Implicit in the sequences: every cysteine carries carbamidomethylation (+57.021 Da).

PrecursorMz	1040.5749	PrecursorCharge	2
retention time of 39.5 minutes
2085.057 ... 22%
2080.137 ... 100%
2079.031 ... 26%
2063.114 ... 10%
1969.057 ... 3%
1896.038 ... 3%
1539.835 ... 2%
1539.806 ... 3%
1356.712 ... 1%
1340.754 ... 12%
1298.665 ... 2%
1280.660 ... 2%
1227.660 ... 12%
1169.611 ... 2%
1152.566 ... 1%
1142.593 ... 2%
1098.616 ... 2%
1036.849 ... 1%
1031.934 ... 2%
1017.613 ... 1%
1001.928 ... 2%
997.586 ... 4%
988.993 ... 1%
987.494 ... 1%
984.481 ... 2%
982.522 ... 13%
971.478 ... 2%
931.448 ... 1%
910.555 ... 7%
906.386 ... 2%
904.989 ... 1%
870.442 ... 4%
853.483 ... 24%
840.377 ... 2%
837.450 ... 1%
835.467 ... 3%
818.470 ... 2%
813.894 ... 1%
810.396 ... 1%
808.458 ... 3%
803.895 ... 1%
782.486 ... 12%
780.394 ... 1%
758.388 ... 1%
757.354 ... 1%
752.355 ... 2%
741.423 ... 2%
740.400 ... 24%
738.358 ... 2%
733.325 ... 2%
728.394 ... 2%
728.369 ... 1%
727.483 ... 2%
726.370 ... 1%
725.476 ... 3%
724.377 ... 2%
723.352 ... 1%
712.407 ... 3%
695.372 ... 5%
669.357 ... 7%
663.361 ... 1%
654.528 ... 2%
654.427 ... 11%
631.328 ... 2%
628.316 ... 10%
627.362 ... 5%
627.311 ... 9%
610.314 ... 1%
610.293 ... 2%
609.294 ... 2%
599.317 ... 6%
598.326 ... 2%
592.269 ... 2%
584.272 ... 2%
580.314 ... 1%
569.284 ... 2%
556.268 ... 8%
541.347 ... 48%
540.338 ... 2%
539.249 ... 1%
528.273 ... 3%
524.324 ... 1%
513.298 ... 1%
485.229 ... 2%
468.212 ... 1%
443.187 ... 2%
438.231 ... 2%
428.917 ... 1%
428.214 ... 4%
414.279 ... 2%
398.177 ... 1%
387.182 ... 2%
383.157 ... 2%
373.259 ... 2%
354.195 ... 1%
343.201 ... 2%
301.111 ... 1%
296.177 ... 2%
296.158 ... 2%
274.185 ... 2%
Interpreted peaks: 274.185 -> y2; 373.259 -> y3; 428.214 -> b5; 524.324 -> y5-NH3; 539.249 -> b6-NH3; 541.347 -> y5; 556.268 -> b6; 599.317 -> a7; 609.294 -> b7-H2O; 610.293 -> b7-NH3; 627.311 -> b7; 654.427 -> y6; 725.476 -> y7; 740.400 -> b8; 782.486 -> y8; 818.470 -> y16-NH3^2; 835.467 -> b9-H2O; 853.483 -> b9; 910.555 -> y9; 982.522 -> b10; 997.586 -> y10; 1098.616 -> y11; 1227.660 -> y12; 1280.660 -> b13-H2O; 1298.665 -> b13; 1340.754 -> y13; 1539.806 -> b16; 1896.038 -> y19; 2080.137 -> prec
Candidate sequences: {"IAAGDQALIETSQGALPAVVR": "very strong, 99%"}
Formula: C90H154N26O30
Share of listed intensity explained: 63%
Bond coverage: 15 of 20
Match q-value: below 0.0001
From protein: Nickel-cobalt-cadmium resistance protein NccB (CCNA_02807, A0A0H3CAR8)
Protein's organism: Caulobacter vibrioides

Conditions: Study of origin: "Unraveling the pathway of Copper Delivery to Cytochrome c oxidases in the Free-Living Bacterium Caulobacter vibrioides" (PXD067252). The biological source of the sample is Caulobacter vibrioides NA1000. Recorded for this sample: strain: NA1000; material: whole cells. The sample was digested using trypsin. Run on timsTOF Pro.